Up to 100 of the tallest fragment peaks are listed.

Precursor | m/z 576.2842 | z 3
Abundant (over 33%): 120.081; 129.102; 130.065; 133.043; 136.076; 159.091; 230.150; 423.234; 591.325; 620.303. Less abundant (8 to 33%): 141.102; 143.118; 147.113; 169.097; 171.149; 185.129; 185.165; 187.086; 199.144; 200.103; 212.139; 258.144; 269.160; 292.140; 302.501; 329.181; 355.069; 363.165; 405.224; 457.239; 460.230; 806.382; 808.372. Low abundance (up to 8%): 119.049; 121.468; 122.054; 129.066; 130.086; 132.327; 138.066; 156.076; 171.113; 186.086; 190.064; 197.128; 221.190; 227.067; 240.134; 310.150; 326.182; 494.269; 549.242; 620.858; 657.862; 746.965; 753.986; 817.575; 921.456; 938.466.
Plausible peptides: {"(cam)-SIAQYWLGC(cam)PAPGHL": "favoured, 75%", "something unlisted": "outside chance, 25%"}
Neutral mass: 1725.831 Da
Fragment assignments:
m/z 269.16: y2
m/z 326.18: y3
m/z 423.23: y4
m/z 494.27: y5
m/z 591.33: y6
m/z 808.37: y8
m/z 921.46: y9
m/z 258.14: b2
m/z 329.18: b3
m/z 457.24: b4
m/z 620.30: b5
m/z 806.38: b6
m/z 405.22: y4-18
m/z 240.13: b2-18
m/z 230.15: a2
m/z 141.10: internal-PA-28
m/z 143.12: internal-LG-28
m/z 169.10: internal-PA
m/z 171.11: internal-LG
m/z 185.13: internal-IA
m/z 200.10: internal-AQ
m/z 292.14: internal-PGH
m/z 363.17: internal-AQY
m/z 460.23: internal-PAPGH
m/z 549.24: internal-AQYW
m/z 133.04: Imm-C(cam)
m/z 136.08: Imm-Y
m/z 159.09: Imm-W

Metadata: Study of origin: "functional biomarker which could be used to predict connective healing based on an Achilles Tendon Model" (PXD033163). Sample: Homo sapiens. Recorded for this sample: material: Achilles tendon biopsy; clinical group: acute Achilles tendon rupture; method: C18 nanoLC, Q Exactive HF, data-dependent HCD. Digestion of the proteins employed trypsin. Fragmented by HCD.